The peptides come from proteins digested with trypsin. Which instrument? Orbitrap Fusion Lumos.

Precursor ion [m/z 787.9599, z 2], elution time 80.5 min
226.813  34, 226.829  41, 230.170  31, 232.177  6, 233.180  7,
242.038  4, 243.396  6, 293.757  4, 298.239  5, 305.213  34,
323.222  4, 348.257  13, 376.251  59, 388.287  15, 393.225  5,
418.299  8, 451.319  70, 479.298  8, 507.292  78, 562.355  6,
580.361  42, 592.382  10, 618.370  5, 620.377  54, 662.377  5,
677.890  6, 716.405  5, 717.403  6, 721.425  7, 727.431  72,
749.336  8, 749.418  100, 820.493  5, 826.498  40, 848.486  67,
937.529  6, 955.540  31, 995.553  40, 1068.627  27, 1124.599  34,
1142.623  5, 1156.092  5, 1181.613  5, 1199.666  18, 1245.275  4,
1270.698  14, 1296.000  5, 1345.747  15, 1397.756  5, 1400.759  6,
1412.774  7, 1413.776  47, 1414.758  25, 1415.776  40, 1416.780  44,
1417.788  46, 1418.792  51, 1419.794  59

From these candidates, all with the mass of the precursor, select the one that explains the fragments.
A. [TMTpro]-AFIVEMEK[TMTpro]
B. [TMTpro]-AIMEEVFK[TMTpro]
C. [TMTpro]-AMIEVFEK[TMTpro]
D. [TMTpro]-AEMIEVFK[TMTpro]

Selected: C, [TMTpro]-AMIEVFEK[TMTpro].

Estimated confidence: 99%
Fragment assignments: 305.213 (tag ion), 348.257 (a1), 376.251 (b1), 451.319 (y1), 479.298 (a2), 507.292 (b2), 562.355 (y2-H2O), 580.361 (y2), 592.382 (a3), 620.377 (b3), 721.425 (a4), 727.431 (y3), 749.418 (b4), 820.493 (a5), 826.498 (y4), 848.486 (b5), 937.529 (y5-H2O), 955.540 (y5), 995.553 (b6), 1068.627 (y6), 1124.599 (b7), 1199.666 (y7)